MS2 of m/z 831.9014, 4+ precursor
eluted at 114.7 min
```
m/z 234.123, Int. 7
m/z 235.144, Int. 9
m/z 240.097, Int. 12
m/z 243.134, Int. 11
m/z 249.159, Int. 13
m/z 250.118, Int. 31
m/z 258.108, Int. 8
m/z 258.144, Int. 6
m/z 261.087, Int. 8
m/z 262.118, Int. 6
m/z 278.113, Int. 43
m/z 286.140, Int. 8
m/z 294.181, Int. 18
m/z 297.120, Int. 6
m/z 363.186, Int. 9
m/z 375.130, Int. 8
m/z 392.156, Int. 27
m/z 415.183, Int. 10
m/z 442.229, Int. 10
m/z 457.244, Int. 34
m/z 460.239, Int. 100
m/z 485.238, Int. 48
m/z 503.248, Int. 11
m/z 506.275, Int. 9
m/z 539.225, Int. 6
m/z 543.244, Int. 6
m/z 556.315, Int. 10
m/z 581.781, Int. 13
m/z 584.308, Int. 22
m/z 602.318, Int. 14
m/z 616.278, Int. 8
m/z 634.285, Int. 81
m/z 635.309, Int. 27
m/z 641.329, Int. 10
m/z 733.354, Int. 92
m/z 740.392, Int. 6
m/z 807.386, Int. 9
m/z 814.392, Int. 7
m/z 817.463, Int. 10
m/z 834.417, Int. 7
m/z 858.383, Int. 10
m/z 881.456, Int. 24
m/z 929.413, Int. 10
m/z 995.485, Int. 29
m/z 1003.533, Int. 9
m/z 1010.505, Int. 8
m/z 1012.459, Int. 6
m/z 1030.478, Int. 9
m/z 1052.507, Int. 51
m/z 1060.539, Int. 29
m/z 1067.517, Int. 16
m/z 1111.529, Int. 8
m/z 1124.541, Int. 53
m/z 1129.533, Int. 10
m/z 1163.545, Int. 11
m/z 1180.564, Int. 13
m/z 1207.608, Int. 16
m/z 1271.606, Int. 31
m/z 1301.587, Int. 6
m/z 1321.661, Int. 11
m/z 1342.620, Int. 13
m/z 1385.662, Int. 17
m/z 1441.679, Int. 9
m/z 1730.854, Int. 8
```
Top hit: EPLYVGVDDDKEVATVDGLEQGYVVC(pam)PSEK
ID confidence: toss-up
Neutral mass: 3323.576 Da
Fragment annotation: EQ-H2O internal 240.097; LE internal 243.134; EQ internal 258.108; y2-H2O 258.144; DGL internal 286.140; y3 363.186; DGLE internal 415.183; y4-H2O 442.229; y4 460.239; b4-H2O 485.238; b4 503.248; y10-H2O++ 581.781; b5-H2O 584.308; b5 602.318; y5-H2O 616.278; y5 634.285; b6-H2O 641.329; y6 733.354; b7-H2O 740.392; b15-H2O++ 807.386; y8 995.485; y9 1052.507; y10-NH3 1163.545; y10 1180.564; b12-H2O 1342.620; b13-H2O 1441.679; b16 1730.854

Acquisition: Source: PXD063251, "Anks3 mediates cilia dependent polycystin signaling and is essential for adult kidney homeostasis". The biological source of the sample is Mus musculus. Sample details: strain: Pkd1 flox/flox; Pax8rtTA; TetOCre; material: primary kidney cell culture; extract: anti-Anks3 immunoprecipitate, 75 kDa gel band. Enzyme: trypsin. Measurements were performed with Q Exactive Plus as the instrument.